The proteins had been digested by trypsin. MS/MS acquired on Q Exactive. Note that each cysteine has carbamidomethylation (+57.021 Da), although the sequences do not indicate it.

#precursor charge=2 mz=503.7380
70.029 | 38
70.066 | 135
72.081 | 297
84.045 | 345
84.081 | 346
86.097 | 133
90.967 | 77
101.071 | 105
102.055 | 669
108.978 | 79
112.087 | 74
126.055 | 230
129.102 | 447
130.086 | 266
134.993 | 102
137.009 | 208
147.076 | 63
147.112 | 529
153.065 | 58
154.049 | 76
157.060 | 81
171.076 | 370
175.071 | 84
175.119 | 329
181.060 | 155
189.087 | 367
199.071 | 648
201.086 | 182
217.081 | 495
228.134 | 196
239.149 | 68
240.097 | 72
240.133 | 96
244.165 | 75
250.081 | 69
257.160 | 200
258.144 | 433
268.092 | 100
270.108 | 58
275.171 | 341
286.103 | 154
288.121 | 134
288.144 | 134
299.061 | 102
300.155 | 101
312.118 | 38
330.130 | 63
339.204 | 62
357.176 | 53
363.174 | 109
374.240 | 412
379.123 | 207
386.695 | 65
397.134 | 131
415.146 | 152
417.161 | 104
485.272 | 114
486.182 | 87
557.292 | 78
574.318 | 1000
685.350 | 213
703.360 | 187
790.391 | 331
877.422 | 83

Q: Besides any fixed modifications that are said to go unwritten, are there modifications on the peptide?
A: The answer is no.

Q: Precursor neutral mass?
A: First m/z − 1.00728, then × 2: 1005.461 Da.

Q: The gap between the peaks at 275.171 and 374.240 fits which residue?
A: The gap equals 99.069 and corresponds to valine (V), which has a residue mass of 99.068.

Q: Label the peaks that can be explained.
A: 147.112 y1+ +K, 275.171 y2+ +Q, 374.240 y3+ +V, 574.318 y5+ +AE, 703.360 y6+ +E, 790.391 y7+ +S, 877.422 y8+ +S, 217.081 b2+ +ES, 129.102 y1-H2O+, 130.086 y1-NH3+, 257.160 y2-H2O+, 258.144 y2-NH3+, 485.272 y4-H2O+, 557.292 y5-NH3+, 685.350 y6-H2O+, 386.695 y7-H2O++, 199.071 b2-H2O+, 286.103 b3-H2O+, 415.146 b4-H2O+, 486.182 b5-H2O+, 102.055 a1+, 189.087 a2+, 147.076 int. SS-CO, 157.060 int. SS-H2O, 175.071 int. SS, 201.086 int. EA, 228.134 int. VQ, 300.155 int. AEV, 312.118 int. EAE-H2O, 330.130 int. EAE, 357.176 int. EVQ, 417.161 int. SEAE, 72.081 Imm-V, 84.045 Imm-E-H2O, 84.081 Imm-K-NH3, 101.071 Imm-Q

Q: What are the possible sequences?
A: ESSEAEVQK
Match probability: 99%

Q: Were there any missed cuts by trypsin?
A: Missed cleavages: none.

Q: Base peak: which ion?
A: m/z 574.318 = y5+; the last 5 residues (AEVQK), charge 1+.